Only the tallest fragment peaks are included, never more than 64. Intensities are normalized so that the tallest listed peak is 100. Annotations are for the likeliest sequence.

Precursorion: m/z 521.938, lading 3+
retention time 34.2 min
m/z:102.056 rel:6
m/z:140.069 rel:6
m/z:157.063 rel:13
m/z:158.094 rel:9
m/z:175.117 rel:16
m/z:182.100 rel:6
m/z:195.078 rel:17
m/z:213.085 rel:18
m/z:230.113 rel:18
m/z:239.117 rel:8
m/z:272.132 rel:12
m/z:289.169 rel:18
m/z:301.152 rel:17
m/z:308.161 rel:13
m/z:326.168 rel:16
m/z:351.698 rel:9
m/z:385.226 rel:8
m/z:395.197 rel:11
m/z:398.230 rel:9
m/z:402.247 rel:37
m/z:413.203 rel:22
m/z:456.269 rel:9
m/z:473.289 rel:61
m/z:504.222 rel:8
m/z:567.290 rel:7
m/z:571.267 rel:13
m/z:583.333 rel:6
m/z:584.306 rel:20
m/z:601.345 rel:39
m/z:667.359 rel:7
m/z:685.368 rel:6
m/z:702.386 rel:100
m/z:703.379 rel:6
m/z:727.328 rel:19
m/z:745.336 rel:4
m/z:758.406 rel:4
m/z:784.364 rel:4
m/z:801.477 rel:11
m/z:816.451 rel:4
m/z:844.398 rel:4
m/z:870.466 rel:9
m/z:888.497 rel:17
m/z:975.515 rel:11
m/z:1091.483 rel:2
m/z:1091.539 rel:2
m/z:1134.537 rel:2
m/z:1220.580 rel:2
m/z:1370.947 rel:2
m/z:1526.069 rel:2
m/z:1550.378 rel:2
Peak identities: 175.117 is y1, 402.247 is y3, 473.289 is y4, 601.345 is y5, 702.386 is y6, 351.698 is y6^2, 888.497 is y8, 975.515 is y9, 567.290 is y11^2, 667.359 is y13^2, 1091.539 is b11, 158.094 is y1-NH3, 272.132 is y2-NH3, 385.226 is y3-NH3, 584.306 is y5-NH3, 685.368 is y6-NH3, 870.466 is y8-H2O, 213.085 is b2-H2O, 326.168 is b3-H2O, 413.203 is b4-H2O, 571.267 is b6-H2O, 745.336 is b8-H2O, 844.398 is b9-H2O, 102.056 is a1, 230.113 is int TQ, 301.152 is int TQA
Peptide matches:
- ETISSASSVTQALNR: 0.99
Calculated mass: 1562.7900 Da | Matched intensity: 72% | Bond coverage: 9 of 14 | Neutral mass: 1562.792 Da

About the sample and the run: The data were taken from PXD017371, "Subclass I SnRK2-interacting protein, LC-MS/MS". The sample under study is from Arabidopsis thaliana. The protease here was trypsin. Acquired on TripleTOF 5600.